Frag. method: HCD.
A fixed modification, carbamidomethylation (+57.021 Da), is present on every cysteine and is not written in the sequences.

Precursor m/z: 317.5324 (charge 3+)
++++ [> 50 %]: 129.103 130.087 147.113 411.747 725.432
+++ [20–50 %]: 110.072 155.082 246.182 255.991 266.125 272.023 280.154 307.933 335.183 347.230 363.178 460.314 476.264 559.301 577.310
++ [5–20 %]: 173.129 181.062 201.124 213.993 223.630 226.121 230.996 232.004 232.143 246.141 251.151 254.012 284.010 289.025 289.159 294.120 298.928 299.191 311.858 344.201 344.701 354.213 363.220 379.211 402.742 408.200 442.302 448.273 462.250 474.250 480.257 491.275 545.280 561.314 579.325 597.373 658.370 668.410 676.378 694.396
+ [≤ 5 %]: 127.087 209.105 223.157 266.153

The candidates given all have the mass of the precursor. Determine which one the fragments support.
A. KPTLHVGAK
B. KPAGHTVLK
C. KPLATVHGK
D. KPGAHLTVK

Candidate D: KPGAHLTVK. Compare the matched b and y ions: 5 for A, 11 for B, 5 for C and 14 for D.

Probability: 99%
Assigned peaks: y1 +K (147.11) | y2 +V (246.18) | y3 +T (347.23) | y4 +L (460.31) | y5 +H (597.37) | y5^2 (299.19) | y6 +A (668.41) | y7 +G (725.43) | y7^2 (363.22) | y8^2 +P (411.75) | b4 (354.21) | b5 +H (491.28) | b5^2 (246.14) | b8^2 +LTV (402.74) | y1-18 (129.10) | y1-17 (130.09) | y4-18 (442.30) | b3-17 (266.15) | b5-17 (474.25) | b7-18^2 (344.20) | p-17^3 (311.86) | internal PG-28 (127.09) | internal PG (155.08) | internal TV-28 (173.13) | internal TV (201.12) | internal AH (209.11) | internal HL-28 (223.16) | internal PGA (226.12) | internal HL (251.15) | internal GAH (266.13) | internal PGAH (363.18) | internal GAHL (379.21) | internal PGAHL (476.26) | internal PGAHLT (577.31) | imm. H (110.07)